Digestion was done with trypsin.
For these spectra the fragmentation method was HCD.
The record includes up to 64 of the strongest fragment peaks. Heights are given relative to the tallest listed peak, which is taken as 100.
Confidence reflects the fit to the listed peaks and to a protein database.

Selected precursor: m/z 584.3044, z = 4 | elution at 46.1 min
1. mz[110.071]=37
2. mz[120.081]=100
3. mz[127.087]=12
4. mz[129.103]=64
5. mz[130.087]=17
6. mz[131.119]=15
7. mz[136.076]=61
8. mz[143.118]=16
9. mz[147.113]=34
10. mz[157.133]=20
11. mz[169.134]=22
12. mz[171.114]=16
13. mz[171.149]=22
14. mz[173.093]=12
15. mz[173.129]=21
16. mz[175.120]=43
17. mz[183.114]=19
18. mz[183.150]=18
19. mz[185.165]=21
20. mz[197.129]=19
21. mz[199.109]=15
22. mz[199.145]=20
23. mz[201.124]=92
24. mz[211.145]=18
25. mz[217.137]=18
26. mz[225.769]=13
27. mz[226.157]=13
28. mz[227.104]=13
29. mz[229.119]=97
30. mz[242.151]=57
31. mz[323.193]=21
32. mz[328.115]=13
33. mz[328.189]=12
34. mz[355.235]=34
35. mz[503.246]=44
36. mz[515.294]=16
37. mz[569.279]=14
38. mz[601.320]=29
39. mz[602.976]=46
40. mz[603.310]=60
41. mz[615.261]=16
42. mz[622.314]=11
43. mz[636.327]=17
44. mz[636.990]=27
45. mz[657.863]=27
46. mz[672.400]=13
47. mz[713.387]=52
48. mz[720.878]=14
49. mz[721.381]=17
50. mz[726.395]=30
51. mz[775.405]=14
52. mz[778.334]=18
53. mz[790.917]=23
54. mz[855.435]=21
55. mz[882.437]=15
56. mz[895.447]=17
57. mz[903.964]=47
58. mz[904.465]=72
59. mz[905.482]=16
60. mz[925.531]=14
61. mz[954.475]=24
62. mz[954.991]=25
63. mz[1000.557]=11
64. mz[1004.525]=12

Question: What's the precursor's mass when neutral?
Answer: The value is 2333.188 Da, the product of (m/z − 1.00728) and 4.

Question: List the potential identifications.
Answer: VEVVTPEEHLGDVIGDLNSRR 99%

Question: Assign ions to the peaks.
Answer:
110.071 → immonium H
175.120 → y1+
201.124 → a2+
229.119 → b2+
323.193 → y5++
328.189 → b3+
515.294 → y9++
601.320 → y11++
602.976 → y16+++
603.310 → y16+++ M+1
657.863 → y12++
726.395 → y13++
790.917 → y14++
855.435 → y15++
895.447 → y16-NH3++
903.964 → y16++
904.465 → y16++ M+1
954.475 → y17++

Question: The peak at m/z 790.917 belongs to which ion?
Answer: Ion y14++ is the peak at m/z 790.917: the last 14 residues (EHLGDVIGDLNSRR), charge 2+.

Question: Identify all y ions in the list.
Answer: y1, y5, y9, y11, y12, y13, y14, y15, y16 and y17.

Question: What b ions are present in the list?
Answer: b2 and b3.

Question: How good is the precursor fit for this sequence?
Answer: By calculation the m/z is 584.3067, which means an error of -3.9 ppm.